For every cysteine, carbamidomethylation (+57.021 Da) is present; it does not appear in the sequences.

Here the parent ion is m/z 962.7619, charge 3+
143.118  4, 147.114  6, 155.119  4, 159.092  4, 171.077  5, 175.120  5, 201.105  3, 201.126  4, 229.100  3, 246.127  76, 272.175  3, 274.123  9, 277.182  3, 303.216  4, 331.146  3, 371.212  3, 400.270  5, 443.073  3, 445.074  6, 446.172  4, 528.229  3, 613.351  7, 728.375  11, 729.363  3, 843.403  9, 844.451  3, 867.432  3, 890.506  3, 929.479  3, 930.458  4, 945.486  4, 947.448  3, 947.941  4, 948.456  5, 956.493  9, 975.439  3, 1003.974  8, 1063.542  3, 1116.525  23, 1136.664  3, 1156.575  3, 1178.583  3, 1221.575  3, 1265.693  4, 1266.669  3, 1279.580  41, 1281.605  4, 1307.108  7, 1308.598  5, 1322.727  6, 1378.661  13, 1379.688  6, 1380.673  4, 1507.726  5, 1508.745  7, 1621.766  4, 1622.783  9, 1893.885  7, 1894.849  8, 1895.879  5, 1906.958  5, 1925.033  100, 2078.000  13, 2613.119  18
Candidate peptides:
1. CIGDESFALGSQNEVYCLDDFYRK (confident, 99%)
Molecular formula: C125H184N32O43S2
Error: +0.1 ppm
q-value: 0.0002
Residues whose order the peaks leave open: C1-I2, E5-F7, G10-Q12, N13-E14, F21-Y22
Fragment annotation: y1 (147.11) | y2 (303.22) | y4 (613.35) | y5 (728.38) | y6 (843.40) | y7 (956.49) | y8 (1116.53) | y9 (1279.58) | y10 (1378.66) | y12 (1621.77) | y15 (1893.89) | y15^2 (947.45) | y16^2 (1003.97) | y17 (2078.00) | y22^2 (1307.11) | b2 (274.12) | b3 (331.15) | b4 (446.17) | b9-18 (975.44) | a2 (246.13)

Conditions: Taxonomy: Homo sapiens. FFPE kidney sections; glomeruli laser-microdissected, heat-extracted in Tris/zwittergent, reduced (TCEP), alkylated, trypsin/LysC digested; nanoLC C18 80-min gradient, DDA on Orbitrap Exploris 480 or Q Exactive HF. The sample: material: laser-microdissected glomeruli (FFPE kidney biopsy); clinical group: C3 glomerulonephritis. Enzymatic digestion was performed using trypsin.